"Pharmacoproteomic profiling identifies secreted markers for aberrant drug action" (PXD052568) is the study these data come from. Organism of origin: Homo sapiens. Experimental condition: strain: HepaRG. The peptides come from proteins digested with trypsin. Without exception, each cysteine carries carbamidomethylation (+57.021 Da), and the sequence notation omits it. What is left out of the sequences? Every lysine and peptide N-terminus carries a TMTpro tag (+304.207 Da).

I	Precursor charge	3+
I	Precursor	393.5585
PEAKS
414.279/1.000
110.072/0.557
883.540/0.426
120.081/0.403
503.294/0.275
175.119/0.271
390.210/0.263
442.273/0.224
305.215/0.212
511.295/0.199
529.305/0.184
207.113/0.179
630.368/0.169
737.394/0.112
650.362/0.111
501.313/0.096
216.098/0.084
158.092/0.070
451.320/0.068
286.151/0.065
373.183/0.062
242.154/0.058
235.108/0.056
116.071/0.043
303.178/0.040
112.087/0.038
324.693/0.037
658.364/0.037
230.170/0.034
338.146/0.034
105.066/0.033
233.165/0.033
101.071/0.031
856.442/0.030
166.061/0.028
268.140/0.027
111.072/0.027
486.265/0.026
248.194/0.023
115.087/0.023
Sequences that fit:
1) HSFLSQR | secure
Chemical formula: C46[13C]7H84N14[15N]2O14
Error: +0.7 ppm
Bond coverage: 6 of 6
Measured neutral mass: 1177.654 Da
Order taken from the database: none
Marked peaks: 101.071 imm Q, 110.072 imm H, 112.087 imm R-NH3, 120.081 imm F, 158.092 y1-NH3, 175.119 y1, 207.113 internal SF-CO, 216.098 internal SQ, 235.108 internal SF, 286.151 y2-NH3, 303.178 y2, 305.215 cleaved tag, 373.183 y3-NH3, 390.210 y3, 414.279 a1, 442.273 b1, 486.265 y4-NH3, 501.313 a2, 503.294 y4, 511.295 b2-H2O, 529.305 b2, 650.362 y5, 658.364 b3-H2O, 737.394 y6